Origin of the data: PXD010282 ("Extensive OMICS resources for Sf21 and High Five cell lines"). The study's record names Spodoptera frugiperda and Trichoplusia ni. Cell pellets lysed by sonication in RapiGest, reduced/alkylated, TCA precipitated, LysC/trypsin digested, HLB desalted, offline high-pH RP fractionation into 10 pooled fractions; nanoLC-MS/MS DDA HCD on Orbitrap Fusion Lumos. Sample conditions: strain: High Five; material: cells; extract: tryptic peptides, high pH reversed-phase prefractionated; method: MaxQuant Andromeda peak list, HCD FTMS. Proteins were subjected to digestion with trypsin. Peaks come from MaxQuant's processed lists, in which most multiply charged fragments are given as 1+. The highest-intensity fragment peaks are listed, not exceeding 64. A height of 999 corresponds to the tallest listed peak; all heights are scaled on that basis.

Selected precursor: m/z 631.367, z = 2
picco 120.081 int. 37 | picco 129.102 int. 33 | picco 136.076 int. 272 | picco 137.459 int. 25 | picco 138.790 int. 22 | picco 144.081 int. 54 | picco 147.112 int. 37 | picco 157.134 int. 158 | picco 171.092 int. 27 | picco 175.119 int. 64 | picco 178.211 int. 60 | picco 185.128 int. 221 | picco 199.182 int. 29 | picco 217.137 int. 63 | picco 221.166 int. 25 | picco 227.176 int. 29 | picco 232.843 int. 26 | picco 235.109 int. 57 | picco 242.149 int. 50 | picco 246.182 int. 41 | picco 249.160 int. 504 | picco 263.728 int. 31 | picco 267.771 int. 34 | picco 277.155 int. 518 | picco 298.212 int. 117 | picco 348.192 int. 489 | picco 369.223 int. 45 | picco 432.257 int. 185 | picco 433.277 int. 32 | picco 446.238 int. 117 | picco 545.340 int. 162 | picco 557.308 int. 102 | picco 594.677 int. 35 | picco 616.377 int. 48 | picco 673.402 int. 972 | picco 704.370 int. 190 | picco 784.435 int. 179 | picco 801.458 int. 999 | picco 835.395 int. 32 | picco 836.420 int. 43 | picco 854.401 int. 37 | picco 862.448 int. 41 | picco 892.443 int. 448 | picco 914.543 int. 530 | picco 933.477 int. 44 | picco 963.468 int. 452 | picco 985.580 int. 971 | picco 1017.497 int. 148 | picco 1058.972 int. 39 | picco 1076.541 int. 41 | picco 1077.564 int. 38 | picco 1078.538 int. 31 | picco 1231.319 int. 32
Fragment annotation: 175.12 = y1, 432.26 = y4, 545.34 = y5, 616.38 = y6, 673.40 = y7, 801.46 = y8, 914.54 = y9, 985.58 = y10, 277.16 = b2, 348.19 = b3, 784.44 = y8-NH3, 249.16 = a2, 157.13 = AL-CO internal, 185.13 = AL internal, 235.11 = YA internal, 242.15 = LQ internal, 136.08 = Y immonium
Candidates, best first: {"LYALQGALGSLR": "very strong, 99%"}
Modifications: none
Calculated monoisotopic mass: 1260.7190 Da
Share of listed intensity explained: 71%
Precursor neutral mass: 1260.719 Da